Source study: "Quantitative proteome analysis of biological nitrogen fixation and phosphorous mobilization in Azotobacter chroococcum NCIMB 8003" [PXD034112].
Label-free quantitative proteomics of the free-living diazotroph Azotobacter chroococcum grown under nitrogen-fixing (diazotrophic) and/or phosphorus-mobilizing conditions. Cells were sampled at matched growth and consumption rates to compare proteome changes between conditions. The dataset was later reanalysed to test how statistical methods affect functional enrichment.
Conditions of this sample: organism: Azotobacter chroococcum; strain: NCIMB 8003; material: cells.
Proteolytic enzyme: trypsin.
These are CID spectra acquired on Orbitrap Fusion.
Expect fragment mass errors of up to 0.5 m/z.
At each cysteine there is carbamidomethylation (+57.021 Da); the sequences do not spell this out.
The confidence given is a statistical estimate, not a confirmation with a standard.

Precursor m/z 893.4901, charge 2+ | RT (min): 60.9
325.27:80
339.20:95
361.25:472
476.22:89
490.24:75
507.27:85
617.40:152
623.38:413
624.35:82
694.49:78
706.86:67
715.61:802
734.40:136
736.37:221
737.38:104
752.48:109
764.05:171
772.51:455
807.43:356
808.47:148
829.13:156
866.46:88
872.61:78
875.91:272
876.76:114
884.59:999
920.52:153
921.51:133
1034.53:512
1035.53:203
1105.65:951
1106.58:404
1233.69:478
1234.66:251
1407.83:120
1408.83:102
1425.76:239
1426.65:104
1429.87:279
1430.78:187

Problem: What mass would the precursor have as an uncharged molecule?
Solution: In daltons, 1784.966, from (m/z − 1.00728) × 2.

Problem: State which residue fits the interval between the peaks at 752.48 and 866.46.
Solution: A difference of 113.98 is observed; it matches asparagine (N), residue mass 114.04.

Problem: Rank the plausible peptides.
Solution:
1. EINPVKANLALFDGER (99%)

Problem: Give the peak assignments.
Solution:
339.20,b3-H2O
361.25,y3
476.22,y4
490.24,b9 2+
617.40,y11 2+
623.38,y5
624.35,y5 isotope
715.61,y13 2+
734.40,b7-H2O
736.37,y6
737.38,y6 isotope
752.48,b7
772.51,y14 2+
807.43,y7
808.47,y7 isotope
829.13,y15 2+
866.46,b8
884.59,precursor-H2O 2+
920.52,y8
1034.53,y9
1035.53,y9 isotope
1105.65,y10
1106.58,y10 isotope
1233.69,y11
1234.66,y11 isotope
1407.83,b13-H2O
1425.76,b13
1426.65,b13 isotope
1429.87,y13
1430.78,y13 isotope

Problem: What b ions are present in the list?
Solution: b7, b8, b9 and b13.